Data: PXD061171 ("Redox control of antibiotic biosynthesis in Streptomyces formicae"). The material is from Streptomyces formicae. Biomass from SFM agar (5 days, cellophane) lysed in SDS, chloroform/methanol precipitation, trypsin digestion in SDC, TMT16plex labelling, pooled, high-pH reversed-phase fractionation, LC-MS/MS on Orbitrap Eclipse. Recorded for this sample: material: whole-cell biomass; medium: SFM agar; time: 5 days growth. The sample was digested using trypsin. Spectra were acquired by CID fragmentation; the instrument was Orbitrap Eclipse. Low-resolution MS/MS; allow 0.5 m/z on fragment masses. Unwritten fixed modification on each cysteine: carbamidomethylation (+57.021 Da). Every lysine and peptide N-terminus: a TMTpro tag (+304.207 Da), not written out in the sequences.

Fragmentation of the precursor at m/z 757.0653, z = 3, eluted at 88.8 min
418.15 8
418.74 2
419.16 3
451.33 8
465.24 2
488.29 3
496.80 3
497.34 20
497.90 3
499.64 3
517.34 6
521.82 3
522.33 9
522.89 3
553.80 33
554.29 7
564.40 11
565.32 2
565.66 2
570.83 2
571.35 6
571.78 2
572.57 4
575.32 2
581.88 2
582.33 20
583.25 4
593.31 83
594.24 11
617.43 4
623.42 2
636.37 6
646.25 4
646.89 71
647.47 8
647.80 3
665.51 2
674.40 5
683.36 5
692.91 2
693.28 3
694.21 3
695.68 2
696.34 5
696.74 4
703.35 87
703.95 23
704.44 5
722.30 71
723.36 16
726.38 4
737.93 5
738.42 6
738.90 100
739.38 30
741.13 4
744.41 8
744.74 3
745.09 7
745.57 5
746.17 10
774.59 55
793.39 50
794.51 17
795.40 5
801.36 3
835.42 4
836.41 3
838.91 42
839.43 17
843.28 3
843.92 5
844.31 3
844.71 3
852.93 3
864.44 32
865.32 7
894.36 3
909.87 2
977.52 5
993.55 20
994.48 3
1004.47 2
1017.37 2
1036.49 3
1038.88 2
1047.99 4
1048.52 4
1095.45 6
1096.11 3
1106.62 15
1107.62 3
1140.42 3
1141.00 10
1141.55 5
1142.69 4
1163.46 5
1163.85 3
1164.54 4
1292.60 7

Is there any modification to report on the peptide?
Modifications to report: none.

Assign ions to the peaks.
  593.31 y(5)
  722.30 y(6)
  793.39 y(7)
  864.44 y(8)
  977.52 y(9)
  553.80 y(10) 2+
  582.33 y(11) 2+
  993.55 b(6)
  497.34 b(6) 2+
  1292.60 b(9)
  646.89 b(9) 2+
  703.35 b(10) 2+
  738.90 b(11) 2+
  774.59 b(12) 2+
  838.91 b(13) 2+
  575.32 y(5)-H2O
  517.34 b(2)-NH3
  1106.62 b(7) or y(10)
  594.24 y(5) M+1
  723.36 y(6) M+1
  794.51 y(7) M+1
  865.32 y(8) M+1
  994.48 b(6) M+1

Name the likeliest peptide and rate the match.
- TQMTQVLGELAAEPTGYR (prob. 0.99)